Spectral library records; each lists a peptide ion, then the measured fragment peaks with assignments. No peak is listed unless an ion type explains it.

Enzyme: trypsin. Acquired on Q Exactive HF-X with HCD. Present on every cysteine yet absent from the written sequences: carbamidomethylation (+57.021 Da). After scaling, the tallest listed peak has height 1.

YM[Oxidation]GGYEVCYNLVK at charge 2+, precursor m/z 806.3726
129.104 0.228 y1-H2O
130.088 0.111 y1-NH3
136.078 0.854 Y immonium
147.115 0.302 y1
246.184 0.129 y2
247.112 0.258 b2-CH4SO
262.090 0.082 M[Oxidation]GG internal
278.117 0.082 GGY internal
311.110 0.467 b2
359.270 0.068 y3
368.131 0.095 b3
397.160 0.053 a4
425.155 0.156 b4
438.152 0.057 CYN internal
473.313 0.109 y4
524.216 0.077 b5-CH4SO
636.380 0.119 y5
653.266 0.052 b6-CH4SO
724.839 0.084 y12²⁺
774.374 0.184 parent-CH4SO²⁺
796.409 0.389 y6
895.486 0.328 y7
1024.529 0.306 y8
1187.582 0.177 y9
1244.611 0.106 y10
1301.635 1.000 y11
Chance of being right: 99%